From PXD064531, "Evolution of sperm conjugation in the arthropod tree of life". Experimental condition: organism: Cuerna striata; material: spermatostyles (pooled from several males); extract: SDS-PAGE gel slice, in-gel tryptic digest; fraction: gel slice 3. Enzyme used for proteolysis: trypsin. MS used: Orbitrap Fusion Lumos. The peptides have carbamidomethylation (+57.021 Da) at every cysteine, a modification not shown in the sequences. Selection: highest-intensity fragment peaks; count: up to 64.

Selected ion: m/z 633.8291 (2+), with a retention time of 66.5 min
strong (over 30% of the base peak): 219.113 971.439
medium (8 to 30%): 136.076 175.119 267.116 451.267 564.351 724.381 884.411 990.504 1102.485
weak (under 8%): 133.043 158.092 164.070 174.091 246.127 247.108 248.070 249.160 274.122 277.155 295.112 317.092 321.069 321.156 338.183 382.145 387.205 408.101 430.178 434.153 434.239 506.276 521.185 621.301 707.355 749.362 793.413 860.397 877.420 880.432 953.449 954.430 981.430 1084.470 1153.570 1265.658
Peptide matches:
- IYIQQDMSIR - 99%
Modified residues: none | Theoretical neutral mass: 1265.6438 Da | Mass error: -0.1 ppm | Order not fixed by the main ion series: M7-I9
Peak annotations: 136.08 Imm-Y | 158.09 y1-NH3 | 175.12 y1 | 249.16 a2 | 277.16 b2 | 506.28 y4 | 621.30 y5 | 749.36 y6 | 860.40 y7-NH3 | 877.42 y7 | 990.50 y8 | 1153.57 y9
Likely also present: YMSCCLLYR (2+, m/z 633.28): 295.11 b2 | 338.18 y2 | 382.15 b3 | 451.27 y3 | 564.35 y4 | 724.38 y5 | 884.41 y6 | 971.44 y7 | 1102.49 y8